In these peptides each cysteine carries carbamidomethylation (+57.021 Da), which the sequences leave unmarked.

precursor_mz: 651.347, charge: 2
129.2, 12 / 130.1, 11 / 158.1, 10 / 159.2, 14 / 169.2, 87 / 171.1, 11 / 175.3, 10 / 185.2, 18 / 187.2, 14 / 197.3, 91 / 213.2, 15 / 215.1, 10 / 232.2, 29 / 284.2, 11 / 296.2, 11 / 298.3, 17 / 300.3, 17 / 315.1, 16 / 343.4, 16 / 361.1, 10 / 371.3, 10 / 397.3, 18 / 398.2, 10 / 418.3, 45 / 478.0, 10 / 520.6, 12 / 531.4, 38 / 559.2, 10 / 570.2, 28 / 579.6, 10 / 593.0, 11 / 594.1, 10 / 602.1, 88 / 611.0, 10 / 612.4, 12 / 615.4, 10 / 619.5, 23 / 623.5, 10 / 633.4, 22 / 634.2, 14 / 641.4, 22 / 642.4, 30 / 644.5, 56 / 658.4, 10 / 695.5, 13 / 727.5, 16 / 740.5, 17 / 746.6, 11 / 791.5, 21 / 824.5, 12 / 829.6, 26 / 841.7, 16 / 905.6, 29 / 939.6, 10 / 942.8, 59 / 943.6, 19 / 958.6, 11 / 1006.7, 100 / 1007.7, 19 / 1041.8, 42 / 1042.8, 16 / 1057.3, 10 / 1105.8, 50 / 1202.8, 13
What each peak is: 175.3 is y1, 232.2 is y2, 418.3 is y4, 531.4 is y5, 644.5 is y6, 791.5 is y7, 905.6 is y8, 1006.7 is y9, 1105.8 is y10, 1202.8 is y11, 602.1 is y11(2+), 197.3 is b2, 296.2 is b3, 397.3 is b4, 658.4 is b6, 641.4 is b6-NH3, 169.2 is a2, 642.4 is precursor-H2O(2+), 1007.7 is y9+i
Candidate sequences:
- VPVTNM(ox)LLGEGR	high, 99%
Formula: C55H96N16O18S
Calculated monoisotopic mass: 1300.6809 Da
Cleavages seen: 10 of 11
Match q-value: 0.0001
Protein: Acyl-CoA dehydrogenase, putative (DR_A0196, Q9RYW0)
Location: 241-252
Species: Deinococcus radiodurans

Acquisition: The sample comes from Deinococcus radiodurans R1 = ATCC 13939 = DSM 20539. The digestion used trypsin. Acquired with HCD fragmentation. Expect fragment mass errors of up to 0.5 m/z.